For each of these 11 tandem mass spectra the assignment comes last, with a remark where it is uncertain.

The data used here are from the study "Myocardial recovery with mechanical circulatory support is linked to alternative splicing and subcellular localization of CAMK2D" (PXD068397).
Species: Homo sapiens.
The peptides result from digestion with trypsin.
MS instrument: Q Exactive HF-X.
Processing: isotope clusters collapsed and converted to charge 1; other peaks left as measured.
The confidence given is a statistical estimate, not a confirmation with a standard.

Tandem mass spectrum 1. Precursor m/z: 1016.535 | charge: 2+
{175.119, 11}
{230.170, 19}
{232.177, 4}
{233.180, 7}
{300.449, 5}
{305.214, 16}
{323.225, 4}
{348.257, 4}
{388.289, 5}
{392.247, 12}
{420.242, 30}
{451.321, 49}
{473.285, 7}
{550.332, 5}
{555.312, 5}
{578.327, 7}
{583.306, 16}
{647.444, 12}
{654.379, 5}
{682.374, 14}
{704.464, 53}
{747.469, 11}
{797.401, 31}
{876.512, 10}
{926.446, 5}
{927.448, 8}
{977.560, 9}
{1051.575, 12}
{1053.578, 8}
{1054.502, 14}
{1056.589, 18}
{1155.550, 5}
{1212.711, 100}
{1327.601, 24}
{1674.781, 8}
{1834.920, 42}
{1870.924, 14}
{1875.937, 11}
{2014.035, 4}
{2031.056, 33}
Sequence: (+304.21)-DYVDEQTGDGPVK(+304.21) isolated at M+1
Estimated probability: 0.99
Close rivals: nothing close
Bonds covered: 10 of 12
Organism: Homo sapiens
Measured neutral mass: 2031.055 Da (M+1 peak)
Peak annotations: tag ion = 305.214 | a1 = 392.247 | b1 = 420.242 | y1 = 451.321 | a2 = 555.312 | b2 = 583.306 | y3 = 647.444 | a3 = 654.379 | b3 = 682.374 | y4 = 704.464 | b4 = 797.401 | y6 = 876.512 | b5 = 926.446 | b5 13C = 927.448 | y7 = 977.560 | b6 = 1054.502 | b7 = 1155.550 | b9 = 1327.601 | p = 2031.056

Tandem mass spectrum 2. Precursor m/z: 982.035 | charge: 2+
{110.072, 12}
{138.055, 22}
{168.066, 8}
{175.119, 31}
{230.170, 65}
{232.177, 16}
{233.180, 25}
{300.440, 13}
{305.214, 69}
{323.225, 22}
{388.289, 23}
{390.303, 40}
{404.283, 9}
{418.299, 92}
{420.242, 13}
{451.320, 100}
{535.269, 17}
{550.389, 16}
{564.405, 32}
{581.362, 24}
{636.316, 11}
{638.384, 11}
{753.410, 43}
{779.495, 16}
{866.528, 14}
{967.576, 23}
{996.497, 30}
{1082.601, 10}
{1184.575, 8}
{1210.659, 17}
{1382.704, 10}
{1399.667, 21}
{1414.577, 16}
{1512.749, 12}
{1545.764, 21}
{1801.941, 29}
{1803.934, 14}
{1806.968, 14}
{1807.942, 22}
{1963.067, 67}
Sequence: (+304.21)-IYGN(+0.98)QDTSSQLK(+304.21)
Estimated probability: 0.99
Close rivals: nothing close
Bonds covered: 10 of 11
Organism: Homo sapiens
Measured neutral mass: 1962.055 Da
Peak annotations: tag ion = 305.214 | a1 = 390.303 | b1 = 418.299 | y1 = 451.320 | y2 = 564.405 | b2 = 581.362 | b3 = 638.384 | b4 = 753.410 | y4 = 779.495 | y5 = 866.528 | y6 = 967.576 | b6 = 996.497 | y7 = 1082.601 | b8 = 1184.575 | y8 = 1210.659 | y10 = 1382.704 | b10 = 1399.667 | b11 = 1512.749 | y11 = 1545.764 | p = 1963.067

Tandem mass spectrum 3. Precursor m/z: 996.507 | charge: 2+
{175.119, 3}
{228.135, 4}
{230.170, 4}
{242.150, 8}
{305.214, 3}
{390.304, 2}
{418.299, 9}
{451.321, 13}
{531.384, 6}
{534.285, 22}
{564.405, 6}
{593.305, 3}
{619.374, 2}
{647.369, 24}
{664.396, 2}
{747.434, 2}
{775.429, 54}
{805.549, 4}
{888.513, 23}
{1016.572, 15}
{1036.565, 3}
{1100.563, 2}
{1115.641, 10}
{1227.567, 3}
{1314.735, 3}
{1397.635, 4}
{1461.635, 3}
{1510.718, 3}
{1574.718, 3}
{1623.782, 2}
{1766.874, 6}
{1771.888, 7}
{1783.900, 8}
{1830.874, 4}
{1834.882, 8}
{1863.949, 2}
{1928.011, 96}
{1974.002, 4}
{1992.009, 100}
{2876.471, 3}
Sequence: (+304.21)-LISM(+15.99)GYDLGEAEFAR
Estimated probability: 0.90
Close rivals: nothing close
Bonds covered: 6 of 14
Organism: Homo sapiens
Measured neutral mass: 1990.999 Da
Peak annotations: y1 = 175.119 | tag ion = 305.214 | a1 = 390.304 | b1 = 418.299 | b2 = 531.384 | y5 = 593.305 | b4-H2O = 747.434 | b7-CH4SO = 1036.565 | b7 = 1100.563 | y11 = 1227.567 | y13-CH4SO = 1397.635 | y13 = 1461.635 | y14-CH4SO = 1510.718 | y14 = 1574.718 | p = 1992.009

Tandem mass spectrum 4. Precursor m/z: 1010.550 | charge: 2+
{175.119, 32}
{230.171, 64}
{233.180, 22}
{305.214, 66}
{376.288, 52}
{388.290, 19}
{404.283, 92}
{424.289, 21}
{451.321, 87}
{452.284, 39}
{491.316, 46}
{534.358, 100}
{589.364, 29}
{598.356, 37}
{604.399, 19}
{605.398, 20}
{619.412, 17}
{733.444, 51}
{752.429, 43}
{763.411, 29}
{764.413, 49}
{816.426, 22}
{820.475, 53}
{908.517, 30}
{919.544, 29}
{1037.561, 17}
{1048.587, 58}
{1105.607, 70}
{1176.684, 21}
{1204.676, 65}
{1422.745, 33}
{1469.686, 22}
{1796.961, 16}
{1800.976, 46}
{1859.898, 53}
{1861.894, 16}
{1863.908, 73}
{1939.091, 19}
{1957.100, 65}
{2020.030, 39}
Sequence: (+304.21)-VSLESVEGVW(+31.99)M(+15.99)K(+304.21)
Estimated probability: 0.90
Close rivals: nothing close
Bonds covered: 11 of 11
Organism: Homo sapiens
Measured neutral mass: 2019.085 Da
Peak annotations: tag ion = 305.214 | a1 = 376.288 | b1 = 404.283 | y1 = 451.321 | b2 = 491.316 | y2-CH4SO = 534.358 | y2 = 598.356 | b3 = 604.399 | b4 = 733.444 | y3-CH4SO = 752.429 | y3 = 816.426 | b5 = 820.475 | y5-CH4SO = 908.517 | b6 = 919.544 | y6-CH4SO = 1037.561 | b7 = 1048.587 | b8 = 1105.607 | a9 = 1176.684 | b9 = 1204.676 | b10 = 1422.745

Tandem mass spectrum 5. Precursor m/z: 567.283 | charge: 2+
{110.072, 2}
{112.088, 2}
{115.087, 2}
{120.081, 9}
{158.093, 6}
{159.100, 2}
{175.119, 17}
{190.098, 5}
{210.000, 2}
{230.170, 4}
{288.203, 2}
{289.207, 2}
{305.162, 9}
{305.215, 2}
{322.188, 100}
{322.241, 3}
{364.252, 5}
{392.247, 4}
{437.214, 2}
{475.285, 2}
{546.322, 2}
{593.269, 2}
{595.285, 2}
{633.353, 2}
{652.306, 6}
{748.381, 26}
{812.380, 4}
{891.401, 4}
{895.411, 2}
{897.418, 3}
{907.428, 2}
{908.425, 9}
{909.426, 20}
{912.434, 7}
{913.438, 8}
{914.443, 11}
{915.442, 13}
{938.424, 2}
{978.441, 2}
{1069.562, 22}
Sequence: (+304.21)-SM(+15.99)ASDFR
Estimated probability: 0.99
Close rivals: nothing close
Bonds covered: 5 of 6
Organism: Homo sapiens
Measured neutral mass: 1132.551 Da
Peak annotations: immonium R-NH3 = 112.088 | immonium F = 120.081 | y1-NH3 = 158.093 | y1 = 175.119 | y2-NH3 = 305.162 | tag ion = 305.215 | y2 = 322.188 | a1 = 364.252 | b1 = 392.247 | y3 = 437.214 | b2-CH4SO = 475.285 | b3-CH4SO = 546.322 | y5 = 595.285 | b4-CH4SO = 633.353 | b5-CH4SO = 748.381 | b5 = 812.380

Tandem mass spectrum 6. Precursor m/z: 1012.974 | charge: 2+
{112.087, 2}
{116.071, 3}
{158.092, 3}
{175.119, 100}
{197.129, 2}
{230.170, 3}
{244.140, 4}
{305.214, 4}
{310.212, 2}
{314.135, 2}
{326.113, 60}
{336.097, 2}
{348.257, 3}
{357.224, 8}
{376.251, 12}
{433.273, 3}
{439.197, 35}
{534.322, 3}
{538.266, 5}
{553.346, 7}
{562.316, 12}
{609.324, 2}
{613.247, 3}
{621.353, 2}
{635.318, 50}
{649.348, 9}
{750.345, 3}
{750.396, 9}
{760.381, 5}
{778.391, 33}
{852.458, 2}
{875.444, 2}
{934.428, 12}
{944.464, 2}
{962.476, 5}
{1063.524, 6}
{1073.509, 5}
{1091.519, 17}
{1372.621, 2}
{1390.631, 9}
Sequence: [+304.2071]-AGESEPSEPSDPVLC[+47.9847]R
Estimated probability: 0.40
Close rivals: nothing close
Measured neutral mass: 2023.933 Da
Peak annotations: immonium R-NH3 = 112.087 | y1-NH3 = 158.092 | y1 = 175.119 | internal-PV = 197.129 | tag ion = 305.214 | internal-PVL = 310.212 | internal-SEP = 314.135 | y2 = 326.113 | a1 = 348.257 | b1 = 376.251 | b2 = 433.273 | y3 = 439.197 | a3 = 534.322 | y4 = 538.266 | b3 = 562.316 | internal-PSDPVL = 609.324 | internal-PSEPSD = 613.247 | a4 = 621.353 | y5 = 635.318 | b4 = 649.348 | y6 = 750.345 | a5 = 750.396 | b5-H2O = 760.381 | b5 = 778.391 | b6 = 875.444 | y8 = 934.428 | b7-H2O = 944.464 | b7 = 962.476 | a8 = 1063.524 | b8-H2O = 1073.509 | b8 = 1091.519 | b11-H2O = 1372.621 | b11 = 1390.631

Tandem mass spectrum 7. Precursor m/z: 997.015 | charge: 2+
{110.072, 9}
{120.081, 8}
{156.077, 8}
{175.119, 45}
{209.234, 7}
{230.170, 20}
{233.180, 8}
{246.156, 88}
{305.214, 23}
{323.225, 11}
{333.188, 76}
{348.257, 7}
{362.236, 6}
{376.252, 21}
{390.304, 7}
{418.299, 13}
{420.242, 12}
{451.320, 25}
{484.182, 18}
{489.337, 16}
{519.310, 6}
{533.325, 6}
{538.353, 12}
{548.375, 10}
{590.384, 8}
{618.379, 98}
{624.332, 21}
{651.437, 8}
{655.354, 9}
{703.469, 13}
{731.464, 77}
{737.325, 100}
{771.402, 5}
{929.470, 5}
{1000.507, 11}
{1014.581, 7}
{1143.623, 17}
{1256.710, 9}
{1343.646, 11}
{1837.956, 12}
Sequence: [+304.2071]-ALEIPGEELPGVC[+47.9847]SAR
Estimated probability: 0.40
Close rivals: nothing close
Measured neutral mass: 1992.015 Da
Peak annotations: y1 = 175.119 | y2 = 246.156 | tag ion = 305.214 | y3 = 333.188 | a1 = 348.257 | b1 = 376.252 | y4 = 484.182 | b2 = 489.337 | a3 = 590.384 | b3 = 618.379 | a4 = 703.469 | b4 = 731.464 | y7 = 737.325 | b7 = 1014.581 | b8 = 1143.623 | b9 = 1256.710

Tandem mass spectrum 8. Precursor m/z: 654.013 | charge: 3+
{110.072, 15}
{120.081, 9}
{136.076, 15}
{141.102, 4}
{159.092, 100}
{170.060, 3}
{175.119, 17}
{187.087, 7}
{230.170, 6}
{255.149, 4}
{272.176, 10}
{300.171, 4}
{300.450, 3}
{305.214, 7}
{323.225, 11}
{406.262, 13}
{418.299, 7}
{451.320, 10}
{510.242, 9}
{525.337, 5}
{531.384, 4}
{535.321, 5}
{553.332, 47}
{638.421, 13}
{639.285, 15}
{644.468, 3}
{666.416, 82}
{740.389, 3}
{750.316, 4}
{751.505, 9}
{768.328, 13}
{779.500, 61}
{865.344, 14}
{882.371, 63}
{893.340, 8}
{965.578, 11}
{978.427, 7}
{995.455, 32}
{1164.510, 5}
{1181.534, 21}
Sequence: (+304.21)-TFLIWINEED(-18.01)HTR
Estimated probability: 0.75
Close rivals: (+304.21)-TFLIWINEEDHT(-18.01)R, 0.10
The peaks do not settle the modification site.
Organism: Homo sapiens
Measured neutral mass: 1959.017 Da
Peak annotations, assuming the first: immonium H = 110.072 | immonium F = 120.081 | immonium W = 159.092 | y1 = 175.119 | internal-IW-CO = 272.176 | internal-IW = 300.171 | tag ion = 305.214 | b1 = 406.262 | y4 = 510.242 | a2 = 525.337 | b2-H2O = 535.321 | b2 = 553.332 | a3 = 638.421 | y5 = 639.285 | b3 = 666.416 | y6-H2O = 750.316 | a4 = 751.505 | y6 = 768.328 | b4 = 779.500 | y7-NH3 = 865.344 | y7 = 882.371 | b5 = 965.578 | y8-NH3 = 978.427 | y8 = 995.455 | y9-NH3 = 1164.510 | y9 = 1181.534

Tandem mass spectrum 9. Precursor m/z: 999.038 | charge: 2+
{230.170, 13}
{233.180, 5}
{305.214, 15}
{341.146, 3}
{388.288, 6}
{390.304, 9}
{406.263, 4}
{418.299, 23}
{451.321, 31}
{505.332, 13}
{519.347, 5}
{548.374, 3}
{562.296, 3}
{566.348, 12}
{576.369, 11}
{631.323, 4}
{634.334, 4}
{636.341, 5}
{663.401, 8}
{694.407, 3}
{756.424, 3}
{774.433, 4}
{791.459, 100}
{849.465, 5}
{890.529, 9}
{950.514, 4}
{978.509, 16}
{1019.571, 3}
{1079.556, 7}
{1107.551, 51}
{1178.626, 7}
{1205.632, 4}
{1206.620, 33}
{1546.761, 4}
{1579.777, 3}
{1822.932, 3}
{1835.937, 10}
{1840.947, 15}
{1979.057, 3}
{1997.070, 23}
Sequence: (+304.21)-LSASEGEEVPQDK(+304.21)
Estimated probability: 0.99
Close rivals: nothing close
Bonds covered: 12 of 12
Organism: Homo sapiens
Measured neutral mass: 1996.061 Da
Peak annotations: tag ion = 305.214 | internal-PQD = 341.146 | a1 = 390.304 | b1 = 418.299 | y1 = 451.321 | b2 = 505.332 | a3 = 548.374 | y2 = 566.348 | b3 = 576.369 | b4 = 663.401 | y3 = 694.407 | b5-H2O = 774.433 | y4 = 791.459 | b6 = 849.465 | y5 = 890.529 | a7 = 950.514 | b7 = 978.509 | y6 = 1019.571 | a8 = 1079.556 | b8 = 1107.551 | a9 = 1178.626 | y8 = 1205.632 | b9 = 1206.620 | b12 = 1546.761 | y12 = 1579.777 | p = 1997.070

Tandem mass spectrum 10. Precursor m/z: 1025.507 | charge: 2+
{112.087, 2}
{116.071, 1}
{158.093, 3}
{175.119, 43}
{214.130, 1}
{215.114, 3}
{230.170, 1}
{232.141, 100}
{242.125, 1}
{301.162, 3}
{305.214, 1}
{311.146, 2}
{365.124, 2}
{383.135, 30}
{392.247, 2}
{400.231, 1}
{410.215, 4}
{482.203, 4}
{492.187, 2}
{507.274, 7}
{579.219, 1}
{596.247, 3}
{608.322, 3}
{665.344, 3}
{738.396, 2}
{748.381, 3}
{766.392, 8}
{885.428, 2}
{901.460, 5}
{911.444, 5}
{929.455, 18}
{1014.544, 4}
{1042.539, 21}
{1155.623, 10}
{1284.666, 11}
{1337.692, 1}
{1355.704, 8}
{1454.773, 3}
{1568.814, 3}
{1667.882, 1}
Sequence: [+304.2071]-SDTGTYIIEAVNVC[+47.9847]GR
Estimated probability: 0.40
Close rivals: nothing close
Measured neutral mass: 2048.999 Da
Peak annotations: immonium R-NH3 = 112.087 | y1-NH3 = 158.093 | y1 = 175.119 | y2-H2O = 214.130 | y2-NH3 = 215.114 | y2 = 232.141 | tag ion = 305.214 | y3-H2O = 365.124 | y3 = 383.135 | b1 = 392.247 | y4 = 482.203 | b2 = 507.274 | y5-NH3 = 579.219 | y5 = 596.247 | b3 = 608.322 | b4 = 665.344 | a5 = 738.396 | b5-H2O = 748.381 | b5 = 766.392 | a6 = 901.460 | b6-H2O = 911.444 | b6 = 929.455 | a7 = 1014.544 | b7 = 1042.539 | b8 = 1155.623 | b9 = 1284.666 | b10-H2O = 1337.692 | b10 = 1355.704 | b11 = 1454.773 | b12 = 1568.814 | b13 = 1667.882

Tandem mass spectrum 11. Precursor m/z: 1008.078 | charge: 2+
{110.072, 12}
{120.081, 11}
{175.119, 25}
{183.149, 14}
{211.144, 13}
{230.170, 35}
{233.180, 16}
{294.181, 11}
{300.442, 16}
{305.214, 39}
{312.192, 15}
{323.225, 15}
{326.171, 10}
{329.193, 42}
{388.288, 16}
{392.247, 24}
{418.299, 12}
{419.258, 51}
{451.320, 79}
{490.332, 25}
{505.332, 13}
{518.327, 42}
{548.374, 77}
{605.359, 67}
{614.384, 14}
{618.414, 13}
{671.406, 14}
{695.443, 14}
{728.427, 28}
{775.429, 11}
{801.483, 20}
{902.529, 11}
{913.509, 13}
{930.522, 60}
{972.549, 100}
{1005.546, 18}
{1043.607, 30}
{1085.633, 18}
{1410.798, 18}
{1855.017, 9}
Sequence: (+304.21)-NVSPVELPFGGYK(+304.21)
Estimated probability: 0.99
Close rivals: nothing close
Bonds covered: 10 of 12
Organism: Homo sapiens
Measured neutral mass: 2014.141 Da
Peak annotations: immonium F = 120.081 | internal-LP-CO = 183.149 | internal-LP = 211.144 | tag ion = 305.214 | internal-PVE = 326.171 | b1 = 419.258 | y1 = 451.320 | a2 = 490.332 | b2 = 518.327 | b3 = 605.359 | y2 = 614.384 | y3 = 671.406 | y4 = 728.427 | b5 = 801.483 | a6 = 902.529 | b6 = 930.522 | y6 = 972.549 | b7 = 1043.607 | y7 = 1085.633 | y10 = 1410.798